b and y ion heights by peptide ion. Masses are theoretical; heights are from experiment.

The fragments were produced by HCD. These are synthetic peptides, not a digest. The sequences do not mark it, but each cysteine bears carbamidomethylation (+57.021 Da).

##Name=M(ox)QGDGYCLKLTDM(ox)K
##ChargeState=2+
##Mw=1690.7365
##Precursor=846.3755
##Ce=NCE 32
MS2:
	mass=147.113, height=293 "y1"
	mass=276.101, height=599 "b2"
	mass=294.148, height=999 "y2"
	mass=333.123, height=153 "b3"
	mass=409.175, height=303 "y3"
	mass=448.150, height=336 "b4"
	mass=510.223, height=389 "y4"
	mass=622.804, height=108 "y10 2+"
	mass=623.307, height=498 "y5"
	mass=708.828, height=122 "y12 2+"
	mass=751.402, height=352 "y6"
	mass=864.486, height=132 "y7"
	mass=1024.517, height=309 "y8"
	mass=1187.580, height=114 "y9"
	mass=1244.601, height=307 "y10"
	mass=1359.628, height=162 "y11"
	mass=1398.603, height=285 "b12"
	mass=1416.650, height=364 "y12"

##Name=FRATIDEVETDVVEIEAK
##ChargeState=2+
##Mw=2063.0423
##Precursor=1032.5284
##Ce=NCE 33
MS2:
	mass=147.113, height=393 "y1"
	mass=218.150, height=999 "y2"
	mass=347.193, height=387 "y3"
	mass=460.277, height=496 "y4"
	mass=589.319, height=344 "y5"
	mass=639.304, height=557 "b11 2+"
	mass=688.838, height=354 "b12 2+"
	mass=704.373, height=399 "b6"
	mass=833.415, height=336 "b7"
	mass=932.484, height=360 "b8"
	mass=1061.526, height=140 "b9"
	mass=1277.601, height=748 "b11"
	mass=1376.669, height=282 "b12"
	mass=1475.738, height=118 "b13"
	mass=1604.780, height=122 "b14"

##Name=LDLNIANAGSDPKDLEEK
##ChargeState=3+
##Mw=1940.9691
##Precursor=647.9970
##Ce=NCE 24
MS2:
	mass=147.113, height=64 "y1"
	mass=229.118, height=260 "b2"
	mass=276.155, height=41 "y2"
	mass=342.202, height=92 "b3"
	mass=429.732, height=138 "y7 2+"
	mass=456.245, height=179 "b4"
	mass=518.282, height=32 "y4"
	mass=559.272, height=61 "y10 2+"
	mass=569.329, height=107 "b5"
	mass=594.791, height=86 "y11 2+"
	mass=633.309, height=34 "y5"
	mass=651.812, height=199 "y12 2+"
	mass=687.331, height=999 "y13 2+"
	mass=743.873, height=324 "y14 2+"
	mass=800.894, height=412 "y15 2+"
	mass=825.446, height=22 "b8"
	mass=857.436, height=353 "y16 2+"
	mass=858.457, height=239 "y7"
	mass=914.950, height=170 "y17 2+"
	mass=1117.537, height=32 "y10"